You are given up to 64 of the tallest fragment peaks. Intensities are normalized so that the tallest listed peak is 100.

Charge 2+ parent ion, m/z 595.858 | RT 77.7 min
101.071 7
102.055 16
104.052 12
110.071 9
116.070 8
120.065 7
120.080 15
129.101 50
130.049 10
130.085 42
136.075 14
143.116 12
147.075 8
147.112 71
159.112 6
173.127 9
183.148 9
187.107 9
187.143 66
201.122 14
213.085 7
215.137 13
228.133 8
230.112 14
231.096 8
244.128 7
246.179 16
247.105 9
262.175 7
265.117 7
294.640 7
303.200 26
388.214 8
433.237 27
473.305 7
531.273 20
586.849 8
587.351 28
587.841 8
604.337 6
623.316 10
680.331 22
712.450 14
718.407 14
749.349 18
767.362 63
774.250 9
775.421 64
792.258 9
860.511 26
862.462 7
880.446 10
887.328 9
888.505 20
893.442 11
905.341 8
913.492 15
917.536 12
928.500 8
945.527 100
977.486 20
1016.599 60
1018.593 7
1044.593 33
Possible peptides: {"RIFGIMGLGVK": "very high, 99%"}
Mods: none; Calculated mass: 1189.7005 Da; Matched intensity: 51%; Bond coverage: 6 of 10; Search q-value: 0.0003; Protein match: HPr family phosphocarrier protein (GXM18_13170, A0ABX6J8F5); Protein positions: 46-56; Organism: Blautia producta; Measured neutral mass: 1189.701 Da
Annotation:
101.071 7 = unassigned
102.055 16 = unassigned
104.052 12 = imm(M)
110.071 9 = unassigned
116.070 8 = unassigned
120.065 7 = unassigned
120.080 15 = imm(F)
129.101 50 = y1-H2O
130.049 10 = unassigned
130.085 42 = y1-NH3
136.075 14 = unassigned
143.116 12 = unassigned
147.075 8 = unassigned
147.112 71 = y1
159.112 6 = unassigned
173.127 9 = unassigned
183.148 9 = unassigned
187.107 9 = unassigned
187.143 66 = unassigned
201.122 14 = unassigned
213.085 7 = unassigned
215.137 13 = unassigned
228.133 8 = GLG internal
230.112 14 = unassigned
231.096 8 = unassigned
244.128 7 = unassigned
246.179 16 = y2
247.105 9 = unassigned
262.175 7 = unassigned
265.117 7 = unassigned
294.640 7 = unassigned
303.200 26 = y3
388.214 8 = b7 2+
433.237 27 = unassigned
473.305 7 = y5
531.273 20 = unassigned
586.849 8 = parent-H2O 2+
587.351 28 = unassigned
587.841 8 = unassigned
604.337 6 = y6
623.316 10 = unassigned
680.331 22 = unassigned
712.450 14 = unassigned
718.407 14 = b6
749.349 18 = unassigned
767.362 63 = unassigned
774.250 9 = unassigned
775.421 64 = b7
792.258 9 = unassigned
860.511 26 = a8
862.462 7 = unassigned
880.446 10 = unassigned
887.328 9 = unassigned
888.505 20 = b8
893.442 11 = unassigned
905.341 8 = unassigned
913.492 15 = unassigned
917.536 12 = a9
928.500 8 = b9-NH3
945.527 100 = b9
977.486 20 = unassigned
1016.599 60 = a10
1018.593 7 = unassigned
1044.593 33 = b10

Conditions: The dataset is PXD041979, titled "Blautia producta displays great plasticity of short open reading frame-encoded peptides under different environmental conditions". The sample is from Blautia producta ATCC 27340 = DSM 2950. The sample: strain: DSM 2950; genome: CP039126; material: cells; time: exponential phase; medium: YCFA; extract: low-molecular-weight fraction, basic depletion (ACN/TEAB). The protease here was trypsin. Fragmented using HCD.